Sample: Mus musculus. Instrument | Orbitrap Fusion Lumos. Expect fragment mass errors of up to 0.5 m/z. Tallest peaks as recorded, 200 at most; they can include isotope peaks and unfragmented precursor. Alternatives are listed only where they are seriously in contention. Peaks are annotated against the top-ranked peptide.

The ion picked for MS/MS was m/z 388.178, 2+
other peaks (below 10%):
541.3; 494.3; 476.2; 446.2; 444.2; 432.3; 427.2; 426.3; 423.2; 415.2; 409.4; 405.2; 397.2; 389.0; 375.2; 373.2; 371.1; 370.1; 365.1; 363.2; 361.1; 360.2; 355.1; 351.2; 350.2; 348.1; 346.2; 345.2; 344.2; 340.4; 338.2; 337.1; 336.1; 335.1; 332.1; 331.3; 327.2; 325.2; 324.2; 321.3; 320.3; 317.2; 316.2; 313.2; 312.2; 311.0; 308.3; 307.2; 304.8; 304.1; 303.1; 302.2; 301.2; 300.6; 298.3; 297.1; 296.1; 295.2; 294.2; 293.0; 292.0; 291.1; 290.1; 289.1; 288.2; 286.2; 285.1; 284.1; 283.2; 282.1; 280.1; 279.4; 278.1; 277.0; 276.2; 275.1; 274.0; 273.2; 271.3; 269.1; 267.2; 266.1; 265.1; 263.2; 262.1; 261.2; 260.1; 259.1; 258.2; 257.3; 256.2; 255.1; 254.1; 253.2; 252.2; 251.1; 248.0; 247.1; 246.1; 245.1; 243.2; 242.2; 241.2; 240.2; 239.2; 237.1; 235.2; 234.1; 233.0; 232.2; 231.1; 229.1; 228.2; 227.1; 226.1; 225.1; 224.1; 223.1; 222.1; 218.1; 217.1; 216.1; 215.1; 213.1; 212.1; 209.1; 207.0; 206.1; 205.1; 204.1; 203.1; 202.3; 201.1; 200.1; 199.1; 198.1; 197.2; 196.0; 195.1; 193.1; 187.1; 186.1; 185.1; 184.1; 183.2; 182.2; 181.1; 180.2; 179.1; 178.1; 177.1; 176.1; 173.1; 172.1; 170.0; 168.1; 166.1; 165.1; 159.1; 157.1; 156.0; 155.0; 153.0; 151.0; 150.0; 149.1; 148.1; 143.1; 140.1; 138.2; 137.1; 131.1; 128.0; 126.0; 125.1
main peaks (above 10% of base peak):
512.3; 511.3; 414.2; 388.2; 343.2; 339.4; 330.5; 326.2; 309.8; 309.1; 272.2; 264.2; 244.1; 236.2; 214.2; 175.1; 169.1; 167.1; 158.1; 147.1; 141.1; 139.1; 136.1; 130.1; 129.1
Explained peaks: {"175.1": "y1", "343.2": "y3", "414.2": "y4", "511.3": "y5", "304.8": "y6++", "158.1": "y1-NH3", "326.2": "y3-NH3", "167.1": "b2-H3PO4", "264.2": "b3-H3PO4", "339.4": "precursor-H3PO4++", "512.3": "y5 iso1"}
Candidates:
  S[Phospho]PPAPAR (prob. 99%)
Mods: phosphorylation on S1 | Monoisotopic mass: 774.3426 Da